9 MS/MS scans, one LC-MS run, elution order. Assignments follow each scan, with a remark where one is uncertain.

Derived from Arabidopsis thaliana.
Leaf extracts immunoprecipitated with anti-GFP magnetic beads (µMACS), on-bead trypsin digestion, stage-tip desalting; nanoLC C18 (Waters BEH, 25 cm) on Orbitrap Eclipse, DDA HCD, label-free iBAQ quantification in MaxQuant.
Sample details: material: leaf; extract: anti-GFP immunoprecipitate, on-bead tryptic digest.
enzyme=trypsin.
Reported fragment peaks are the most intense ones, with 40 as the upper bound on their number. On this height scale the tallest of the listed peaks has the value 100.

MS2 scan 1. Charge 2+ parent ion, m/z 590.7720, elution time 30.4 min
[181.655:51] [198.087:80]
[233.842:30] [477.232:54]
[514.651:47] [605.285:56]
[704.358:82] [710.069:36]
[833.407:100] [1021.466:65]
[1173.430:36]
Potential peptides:
1) ASGMEVQSDQK at M+1 99%
Modifications: none | Order not shown by the fragments: A1-S2, G3-M4, S8-K11
Interpreted peaks: 477.232 y(4); 605.285 y(5) +Q; 704.358 y(6) +V; 833.407 y(7) +E; 1021.466 y(9) +GM; 198.087 b(3)-H2O

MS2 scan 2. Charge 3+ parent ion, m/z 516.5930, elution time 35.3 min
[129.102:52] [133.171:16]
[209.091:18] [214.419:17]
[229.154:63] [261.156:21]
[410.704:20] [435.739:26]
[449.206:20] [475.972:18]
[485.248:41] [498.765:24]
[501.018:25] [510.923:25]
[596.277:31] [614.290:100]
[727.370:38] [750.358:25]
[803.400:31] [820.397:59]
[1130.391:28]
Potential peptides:
1) KTFNSGNALESHNK at M+1 90%
Modifications: none | Order not shown by the fragments: K1-A8, S11-H12, N13-K14
Interpreted peaks: 261.156 y(2) +NK; 485.248 y(4) +SH; 614.290 y(5) +E; 727.370 y(6) +L; 820.397 b(8); 410.704 b(8)^2; 129.102 y(1)-H2O; 596.277 y(5)-H2O

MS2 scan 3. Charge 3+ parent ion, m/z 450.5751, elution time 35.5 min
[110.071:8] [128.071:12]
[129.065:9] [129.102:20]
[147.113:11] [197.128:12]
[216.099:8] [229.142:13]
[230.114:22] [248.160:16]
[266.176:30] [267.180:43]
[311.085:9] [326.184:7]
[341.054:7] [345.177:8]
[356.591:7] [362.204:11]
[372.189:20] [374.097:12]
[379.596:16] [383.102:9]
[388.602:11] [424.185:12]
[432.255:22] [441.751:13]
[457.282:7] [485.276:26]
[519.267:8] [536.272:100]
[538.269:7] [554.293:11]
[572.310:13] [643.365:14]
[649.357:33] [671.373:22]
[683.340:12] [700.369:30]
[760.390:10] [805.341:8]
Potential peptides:
1) KQDISQISSNTK at M+1 99%
Modifications: none | Order not shown by the fragments: K1-D3
Interpreted peaks: 147.113 y(1) +K; 248.160 y(2) +T; 362.204 y(3) +N; 536.272 y(5) +SS; 649.357 y(6) +I; 372.189 b(3) +KQD; 485.276 b(4) +I; 572.310 b(5) +S; 700.369 b(6) +Q; 129.102 y(1)-H2O; 345.177 y(3)-NH3; 760.390 y(7)-NH3; 538.269 y(10)-NH3^2; 554.293 b(5)-H2O; 683.340 b(6)-NH3; 457.282 a(4); 216.099 int SQ

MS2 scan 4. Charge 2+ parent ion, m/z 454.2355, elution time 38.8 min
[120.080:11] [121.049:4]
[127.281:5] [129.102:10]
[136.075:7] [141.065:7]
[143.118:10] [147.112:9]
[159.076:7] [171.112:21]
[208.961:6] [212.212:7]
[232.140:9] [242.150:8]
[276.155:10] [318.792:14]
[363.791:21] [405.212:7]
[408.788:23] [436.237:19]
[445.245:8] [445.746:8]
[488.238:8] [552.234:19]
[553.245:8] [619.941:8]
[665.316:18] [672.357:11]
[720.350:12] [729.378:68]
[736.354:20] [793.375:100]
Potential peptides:
1) IGALM(+15.99)EEK at M+1 99%
Modifications: oxidation on M5 | Order not shown by the fragments: M5-E6
Interpreted peaks: 147.112 y(1) +K; 276.155 y(2) +E; 552.234 y(4) +M(+15.99)E; 665.316 y(5) +L; 736.354 y(6) +A; 793.375 y(7) +G; 171.112 b(2) +IG; 242.150 b(3) +A; 129.102 y(1)-H2O; 672.357 y(6)-CH4SO; 729.378 y(7)-CH4SO; 143.118 a(2)

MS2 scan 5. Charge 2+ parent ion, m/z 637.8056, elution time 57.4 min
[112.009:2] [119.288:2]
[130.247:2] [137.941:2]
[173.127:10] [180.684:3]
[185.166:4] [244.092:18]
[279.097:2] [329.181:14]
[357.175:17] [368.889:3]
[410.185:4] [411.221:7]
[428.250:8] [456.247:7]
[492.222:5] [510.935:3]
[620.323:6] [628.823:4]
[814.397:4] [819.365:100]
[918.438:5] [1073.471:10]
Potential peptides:
1) AGDLVPTEGEMR 90%
Modifications: none | Organism: Arabidopsis thaliana | Order not shown by the fragments: A1-D3, P6-E8, G9-R12
Interpreted peaks: 492.222 y(4); 819.365 y(7) +PTE; 410.185 y(7)^2; 918.438 y(8) +V; 244.092 b(3) +AGD; 357.175 b(4) +L; 456.247 b(5) +V; 329.181 a(4); 428.250 a(5)

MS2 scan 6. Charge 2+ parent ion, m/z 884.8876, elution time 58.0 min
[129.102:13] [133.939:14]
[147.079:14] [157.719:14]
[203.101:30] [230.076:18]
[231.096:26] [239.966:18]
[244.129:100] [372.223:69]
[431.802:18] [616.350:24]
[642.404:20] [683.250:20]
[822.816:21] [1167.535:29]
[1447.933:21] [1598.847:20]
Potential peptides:
1) TENDAADTGDYMIKPQ 90%
Modifications: none | Order not shown by the fragments: T1-E2, N3-A6, D7-Y11, M12-I13
Interpreted peaks: 147.079 y(1) +Q; 244.129 y(2) +P; 372.223 y(3) +K; 616.350 y(5) +MI; 1167.535 y(10); 231.096 b(2) +TE; 203.101 a(2); 230.076 int ND

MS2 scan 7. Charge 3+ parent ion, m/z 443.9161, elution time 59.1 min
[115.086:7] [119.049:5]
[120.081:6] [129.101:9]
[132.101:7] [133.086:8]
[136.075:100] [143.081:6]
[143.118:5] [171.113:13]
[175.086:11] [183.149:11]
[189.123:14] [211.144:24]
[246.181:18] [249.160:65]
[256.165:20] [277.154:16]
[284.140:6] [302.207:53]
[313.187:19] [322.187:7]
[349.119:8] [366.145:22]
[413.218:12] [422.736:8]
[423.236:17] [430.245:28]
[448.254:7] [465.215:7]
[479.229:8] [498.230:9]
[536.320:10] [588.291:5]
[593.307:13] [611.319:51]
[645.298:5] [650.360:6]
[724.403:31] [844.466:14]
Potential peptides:
1) LNKEPPNLTFR at M+1 90%
Modifications: none | Organism: Arabidopsis thaliana | Order not shown by the fragments: L1-E4, F10-R11
Interpreted peaks: 322.187 y(2) +FR; 423.236 y(3) +T; 536.320 y(4) +L; 650.360 y(5) +N; 844.466 y(7) +PP; 422.736 y(7)^2; 120.081 immonium F

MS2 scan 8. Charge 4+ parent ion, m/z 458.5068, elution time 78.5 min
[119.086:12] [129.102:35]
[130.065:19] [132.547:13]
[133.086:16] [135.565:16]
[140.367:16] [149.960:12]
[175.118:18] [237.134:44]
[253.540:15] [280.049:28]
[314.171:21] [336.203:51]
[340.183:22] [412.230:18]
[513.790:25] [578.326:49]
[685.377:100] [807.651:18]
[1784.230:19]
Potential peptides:
1) VHVIEPENVKPNLWR at M+1 90%
Modifications: none | Organism: Arabidopsis thaliana | Order not shown by the fragments: V1-H2, I4-E5, P6-E7, N8-K10, P11-W14
Interpreted peaks: 175.118 y(1) +R; 685.377 y(5); 513.790 y(8)^2 +NVK; 237.134 b(2) +VH; 336.203 b(3) +V; 578.326 b(5) +IE; 340.183 int IEP

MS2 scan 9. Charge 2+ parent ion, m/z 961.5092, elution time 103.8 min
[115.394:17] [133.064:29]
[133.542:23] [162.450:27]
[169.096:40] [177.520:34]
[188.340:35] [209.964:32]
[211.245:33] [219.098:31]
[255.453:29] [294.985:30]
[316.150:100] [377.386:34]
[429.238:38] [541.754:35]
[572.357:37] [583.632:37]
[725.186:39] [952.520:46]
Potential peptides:
1) TLTSVHEAILDDVVLPAE 60%
Interpreted peaks: 219.098 y(2) +AE; 316.150 y(3) +P; 429.238 y(4) +L; 952.520 b(9)